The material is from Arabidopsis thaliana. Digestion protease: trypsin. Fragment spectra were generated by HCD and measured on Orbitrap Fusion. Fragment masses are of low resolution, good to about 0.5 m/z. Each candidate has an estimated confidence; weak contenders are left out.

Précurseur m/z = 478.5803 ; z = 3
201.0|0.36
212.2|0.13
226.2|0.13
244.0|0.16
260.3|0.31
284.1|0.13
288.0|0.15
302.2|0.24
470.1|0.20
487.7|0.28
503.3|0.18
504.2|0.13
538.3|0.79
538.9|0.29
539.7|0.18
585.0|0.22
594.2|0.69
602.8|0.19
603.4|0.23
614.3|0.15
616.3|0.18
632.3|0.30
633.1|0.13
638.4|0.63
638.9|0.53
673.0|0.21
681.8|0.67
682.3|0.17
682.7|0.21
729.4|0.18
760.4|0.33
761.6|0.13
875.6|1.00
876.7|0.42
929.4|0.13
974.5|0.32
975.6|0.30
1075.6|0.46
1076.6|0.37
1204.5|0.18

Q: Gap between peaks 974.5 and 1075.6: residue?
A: A gap of 101.1 fits threonine (T), residue mass 101.0.

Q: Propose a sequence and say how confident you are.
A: ASAETVDKEGWLK - secure

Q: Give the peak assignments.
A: 212.2 (b3-H2O), 260.3 (y2), 487.7 (y8++), 503.3 (y4), 538.3 (y9++), 602.8 (y10++), 614.3 (y5-H2O), 632.3 (y5), 633.1 (y5 isotope), 638.4 (y11++), 673.0 (y12-H2O++), 681.8 (y12++), 760.4 (y6), 761.6 (y6 isotope), 875.6 (y7), 876.7 (y7 isotope), 974.5 (y8), 1075.6 (y9), 1076.6 (y9 isotope), 1204.5 (y10)

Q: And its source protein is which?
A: 4-coumarate--CoA ligase-like 9 (4CLL9, Q84P23), residues 423 to 435 (other genes whose proteins hold it: 3).